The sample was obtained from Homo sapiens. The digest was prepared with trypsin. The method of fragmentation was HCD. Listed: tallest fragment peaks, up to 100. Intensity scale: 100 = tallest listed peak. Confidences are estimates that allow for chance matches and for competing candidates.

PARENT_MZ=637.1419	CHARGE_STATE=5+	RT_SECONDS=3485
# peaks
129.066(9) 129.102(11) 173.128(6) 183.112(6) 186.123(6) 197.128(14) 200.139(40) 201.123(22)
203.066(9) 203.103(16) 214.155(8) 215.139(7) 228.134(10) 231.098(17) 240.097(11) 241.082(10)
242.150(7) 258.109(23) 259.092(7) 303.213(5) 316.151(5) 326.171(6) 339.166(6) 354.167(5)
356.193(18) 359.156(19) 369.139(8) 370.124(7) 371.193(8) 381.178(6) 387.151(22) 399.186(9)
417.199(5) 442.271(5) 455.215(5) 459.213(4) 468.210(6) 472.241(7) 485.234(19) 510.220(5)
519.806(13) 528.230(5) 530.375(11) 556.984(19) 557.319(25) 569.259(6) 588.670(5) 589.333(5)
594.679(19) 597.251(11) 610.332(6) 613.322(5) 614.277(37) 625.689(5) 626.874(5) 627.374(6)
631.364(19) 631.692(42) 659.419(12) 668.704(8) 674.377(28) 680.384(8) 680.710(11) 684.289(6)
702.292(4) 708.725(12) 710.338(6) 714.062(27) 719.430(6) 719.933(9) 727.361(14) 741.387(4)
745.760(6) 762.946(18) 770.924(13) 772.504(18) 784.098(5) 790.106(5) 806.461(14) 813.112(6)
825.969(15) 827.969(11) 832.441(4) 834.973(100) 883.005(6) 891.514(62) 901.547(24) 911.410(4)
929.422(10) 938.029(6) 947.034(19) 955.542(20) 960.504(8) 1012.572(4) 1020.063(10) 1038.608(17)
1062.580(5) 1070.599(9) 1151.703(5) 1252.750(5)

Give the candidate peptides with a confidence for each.
NLQEEISDLTEQLGSSGKTIHELEKVRK
Est. probability: 99%

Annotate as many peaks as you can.
129.102 (y1-H2O) | 173.128 (IS-CO internal) | 183.112 (IS-H2O internal) | 186.123 (GK internal) | 197.128 (LT-H2O internal) | 200.139 (a2) | 201.123 (IS internal) | 203.066 (SD internal) | 203.103 (TE-CO internal) | 214.155 (LQ-CO internal) | 215.139 (LT internal) | 228.134 (b2) | 231.098 (TE internal) | 240.097 (QE-H2O internal) | 241.082 (EE-H2O internal) | 242.150 (LQ internal) | 258.109 (QE internal) | 259.092 (EE internal) | 303.213 (y2) | 316.151 (ISD internal) | 339.166 (b3-NH3) | 356.193 (b3) | 359.156 (TEQ internal) | 369.139 (QEE-H2O internal) | 371.193 (LQE internal) | 387.151 (QEE internal) | 417.199 (SDLT internal) | 442.271 (y7-H2O^2+) | 468.210 (b4-NH3) | 472.241 (LTEQ internal) | 485.234 (b4) | 519.806 (y8^2+) | 530.375 (y4) | 556.984 (y15^3+) | 557.319 (y15^3+ M+1) | 594.679 (y16^3+) | 597.251 (b5-NH3) | 614.277 (b5) | 626.874 (y10^2+) | 627.374 (y10^2+ M+1) | 659.419 (y5) | 680.384 (y18^3+) | 710.338 (b6-NH3) | 714.062 (y19^3+) | 719.430 (y12^2+) | 719.933 (y12^2+ M+1) | 727.361 (b6) | 762.946 (y13^2+) | 772.504 (y6) | 790.106 (y21^3+) | 806.461 (y14^2+) | 825.969 (y15-H2O^2+) | 834.973 (y15^2+) | 883.005 (y16-NH3^2+) | 891.514 (y16^2+) | 901.547 (y7) | 911.410 (b8-H2O) | 929.422 (b8) | 947.034 (y17-NH3^2+) | 955.542 (y17^2+) | 1020.063 (y18^2+) | 1038.608 (y8) | 1070.599 (y19^2+) | 1252.750 (y10)

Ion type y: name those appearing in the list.
y2, y4, y5, y6, y7, y8, y10, y12, y13, y14, y15, y16, y17, y18, y19 and y21.